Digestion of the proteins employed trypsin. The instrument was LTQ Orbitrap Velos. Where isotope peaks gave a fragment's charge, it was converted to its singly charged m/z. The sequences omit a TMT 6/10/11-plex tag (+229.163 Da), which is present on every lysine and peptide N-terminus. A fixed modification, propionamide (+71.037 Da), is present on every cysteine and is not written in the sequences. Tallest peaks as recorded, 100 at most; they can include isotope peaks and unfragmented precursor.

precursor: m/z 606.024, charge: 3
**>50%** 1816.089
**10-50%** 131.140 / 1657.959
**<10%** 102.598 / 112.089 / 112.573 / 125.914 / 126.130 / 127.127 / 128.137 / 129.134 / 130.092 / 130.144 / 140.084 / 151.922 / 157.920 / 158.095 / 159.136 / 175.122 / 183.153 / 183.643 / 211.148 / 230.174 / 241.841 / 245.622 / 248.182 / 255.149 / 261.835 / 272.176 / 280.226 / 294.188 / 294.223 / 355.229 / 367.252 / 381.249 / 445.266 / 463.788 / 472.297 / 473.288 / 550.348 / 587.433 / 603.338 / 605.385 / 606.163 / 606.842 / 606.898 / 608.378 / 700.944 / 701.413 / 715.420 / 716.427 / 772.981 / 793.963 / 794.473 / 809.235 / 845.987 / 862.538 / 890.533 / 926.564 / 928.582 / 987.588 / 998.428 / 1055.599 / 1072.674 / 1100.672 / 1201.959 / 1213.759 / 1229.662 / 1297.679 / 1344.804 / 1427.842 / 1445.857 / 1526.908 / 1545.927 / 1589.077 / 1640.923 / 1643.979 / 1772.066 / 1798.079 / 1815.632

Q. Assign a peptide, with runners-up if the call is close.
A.
1. KCEPIIMTVPR, probability 0.99

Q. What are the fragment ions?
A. 112.089 (immonium R-NH3), 126.130 (tag reporter), 127.127 (tag reporter), 128.137 (tag reporter), 129.134 (tag reporter), 130.144 (tag reporter), 131.140 (tag reporter), 158.095 (y1-NH3), 175.122 (y1), 230.174 (whole tag), 255.149 (y2-NH3), 272.176 (y2), 294.223 (b1++), 381.249 (b2++), 463.788 (y8++), 472.297 (y4), 587.433 (b1), 603.338 (y5), 716.427 (y6), 862.538 (a3), 890.533 (b3), 926.564 (y8), 987.588 (b4), 1072.674 (a5), 1100.672 (b5), 1213.759 (b6), 1229.662 (y10), 1344.804 (b7), 1427.842 (b8-H2O), 1445.857 (b8), 1526.908 (b9-H2O), 1816.089 (prec)